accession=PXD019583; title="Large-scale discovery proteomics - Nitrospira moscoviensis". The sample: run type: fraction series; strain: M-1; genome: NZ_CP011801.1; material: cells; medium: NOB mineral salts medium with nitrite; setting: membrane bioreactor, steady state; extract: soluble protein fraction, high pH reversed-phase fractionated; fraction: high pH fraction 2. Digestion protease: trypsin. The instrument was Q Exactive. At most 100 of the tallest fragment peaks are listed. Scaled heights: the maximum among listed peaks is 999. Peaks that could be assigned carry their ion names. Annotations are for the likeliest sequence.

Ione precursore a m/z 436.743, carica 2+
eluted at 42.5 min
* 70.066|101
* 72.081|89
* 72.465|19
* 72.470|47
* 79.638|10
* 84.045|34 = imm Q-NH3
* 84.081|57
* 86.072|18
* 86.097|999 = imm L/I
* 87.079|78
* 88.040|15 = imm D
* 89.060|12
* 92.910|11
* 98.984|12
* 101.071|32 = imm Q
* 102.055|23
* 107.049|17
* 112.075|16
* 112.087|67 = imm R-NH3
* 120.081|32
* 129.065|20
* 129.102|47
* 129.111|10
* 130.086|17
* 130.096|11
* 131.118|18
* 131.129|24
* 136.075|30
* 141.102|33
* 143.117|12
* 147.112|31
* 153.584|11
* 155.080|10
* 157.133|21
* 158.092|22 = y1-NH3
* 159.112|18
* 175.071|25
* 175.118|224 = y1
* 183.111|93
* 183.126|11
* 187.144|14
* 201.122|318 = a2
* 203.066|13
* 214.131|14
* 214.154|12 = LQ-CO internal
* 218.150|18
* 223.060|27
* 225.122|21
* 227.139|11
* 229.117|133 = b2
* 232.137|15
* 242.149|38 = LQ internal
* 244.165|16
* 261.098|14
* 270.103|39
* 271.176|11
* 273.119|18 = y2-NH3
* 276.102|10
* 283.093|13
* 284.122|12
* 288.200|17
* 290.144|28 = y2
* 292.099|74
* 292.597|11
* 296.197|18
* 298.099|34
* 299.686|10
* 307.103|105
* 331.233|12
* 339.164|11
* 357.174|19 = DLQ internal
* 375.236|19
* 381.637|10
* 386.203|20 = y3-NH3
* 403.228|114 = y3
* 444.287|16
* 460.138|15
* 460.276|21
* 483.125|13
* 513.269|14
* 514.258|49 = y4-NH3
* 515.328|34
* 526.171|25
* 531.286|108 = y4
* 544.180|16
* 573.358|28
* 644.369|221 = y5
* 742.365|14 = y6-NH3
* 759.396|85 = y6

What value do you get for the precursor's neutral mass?
Taking the proton mass 1.00728 off the m/z and then multiplying by 2 gives 871.471 Da.

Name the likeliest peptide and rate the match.
LDLQLDR
Confidence in the match: very high, 98%

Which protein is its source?
Uncharacterized protein (NITMOv2_0187, A0A0K2G7N8), residues 110 to 116.